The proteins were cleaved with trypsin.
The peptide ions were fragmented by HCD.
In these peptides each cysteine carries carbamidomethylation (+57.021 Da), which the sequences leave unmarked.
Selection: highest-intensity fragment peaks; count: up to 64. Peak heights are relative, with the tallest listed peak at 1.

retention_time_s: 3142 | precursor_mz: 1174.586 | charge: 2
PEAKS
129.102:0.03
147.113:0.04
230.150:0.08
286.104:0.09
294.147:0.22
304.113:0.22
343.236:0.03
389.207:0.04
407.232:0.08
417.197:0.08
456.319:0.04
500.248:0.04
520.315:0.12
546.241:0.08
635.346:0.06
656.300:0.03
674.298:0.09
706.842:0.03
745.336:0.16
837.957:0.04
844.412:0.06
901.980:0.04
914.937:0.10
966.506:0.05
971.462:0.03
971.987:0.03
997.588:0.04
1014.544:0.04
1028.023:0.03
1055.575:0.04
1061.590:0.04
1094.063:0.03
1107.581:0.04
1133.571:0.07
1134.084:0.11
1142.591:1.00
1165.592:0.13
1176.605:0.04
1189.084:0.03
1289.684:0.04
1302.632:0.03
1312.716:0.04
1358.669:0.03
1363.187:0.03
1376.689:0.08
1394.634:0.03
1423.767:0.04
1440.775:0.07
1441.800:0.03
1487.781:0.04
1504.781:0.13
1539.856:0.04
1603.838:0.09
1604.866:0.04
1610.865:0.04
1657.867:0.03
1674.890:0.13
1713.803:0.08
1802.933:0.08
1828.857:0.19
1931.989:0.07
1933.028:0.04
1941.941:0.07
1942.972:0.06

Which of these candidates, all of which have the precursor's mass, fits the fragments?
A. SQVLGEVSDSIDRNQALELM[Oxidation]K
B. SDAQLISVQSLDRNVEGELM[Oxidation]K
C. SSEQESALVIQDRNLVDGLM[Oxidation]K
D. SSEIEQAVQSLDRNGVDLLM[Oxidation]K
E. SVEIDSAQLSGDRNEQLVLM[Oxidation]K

(D)

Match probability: 99%
Assigned peaks: y1+ = 147.113, y2+ = 294.147, y3+ = 407.232, y4+ = 520.315, y5+ = 635.346, y9+ = 1061.590, y10+ = 1176.605, y11+ = 1289.684, y13+ = 1504.781, y14+ = 1603.838, y15+ = 1674.890, y15++ = 837.957, y16+ = 1802.933, y16++ = 901.980, y17+ = 1931.989, y17++ = 966.506, b3+ = 304.113, b4+ = 417.197, b5+ = 546.241, b6+ = 674.298, b7+ = 745.336, b8+ = 844.412, b17+ = 1828.857, b17++ = 914.937, b18+ = 1941.941, b18++ = 971.462, b19++ = 1028.023, y1-H2O+ = 129.102, y2-CH4SO+ = 230.150, y3-CH4SO+ = 343.236, y4-CH4SO+ = 456.319, y12-CH4SO+ = 1312.716, y13-CH4SO+ = 1440.775, y14-CH4SO+ = 1539.856, y15-NH3+ = 1657.867, y18-NH3++ = 1014.544, b3-H2O+ = 286.104, b6-H2O+ = 656.300, parent-CH4SO++ = 1142.591, parent-H2O++ = 1165.592